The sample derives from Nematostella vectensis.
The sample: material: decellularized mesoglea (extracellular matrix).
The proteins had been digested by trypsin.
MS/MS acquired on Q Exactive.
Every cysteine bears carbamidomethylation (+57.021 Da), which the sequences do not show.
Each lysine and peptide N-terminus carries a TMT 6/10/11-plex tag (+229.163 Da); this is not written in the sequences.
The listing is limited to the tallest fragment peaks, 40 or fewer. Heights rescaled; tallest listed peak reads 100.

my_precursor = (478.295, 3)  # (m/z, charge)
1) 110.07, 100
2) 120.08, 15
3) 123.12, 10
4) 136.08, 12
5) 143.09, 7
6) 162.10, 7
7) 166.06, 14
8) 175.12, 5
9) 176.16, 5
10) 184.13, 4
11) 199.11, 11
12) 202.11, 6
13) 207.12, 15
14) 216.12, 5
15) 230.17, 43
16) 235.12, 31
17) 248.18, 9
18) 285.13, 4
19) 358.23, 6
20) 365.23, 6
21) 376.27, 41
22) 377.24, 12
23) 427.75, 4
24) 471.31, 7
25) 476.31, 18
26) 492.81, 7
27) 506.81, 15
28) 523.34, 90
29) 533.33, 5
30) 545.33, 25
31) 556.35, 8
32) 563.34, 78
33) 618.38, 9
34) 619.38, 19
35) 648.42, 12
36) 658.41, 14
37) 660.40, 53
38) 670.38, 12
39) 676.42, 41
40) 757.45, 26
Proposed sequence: FVSIPHFK
Estimated confidence: 99%
Elemental formula: C65[13C]8H111N13[15N]2O14 | Share of listed intensity explained: 76% | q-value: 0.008 | Organism: Nematostella vectensis | Neutral mass: 1431.863 Da | Order not fixed by the main ion series: none
Matched peaks: y1 = 376.27, y2 = 523.34, y3 = 660.40, y4 = 757.45, b1 = 377.24, b2 = 476.31, b3 = 563.34, b4 = 676.42, b3-H2O = 545.33, b4-H2O = 658.41, a4 = 648.42, int PH-CO = 207.12, int PH = 235.12, int HF = 285.13, immonium H = 110.07, immonium F = 120.08, intact tag = 230.17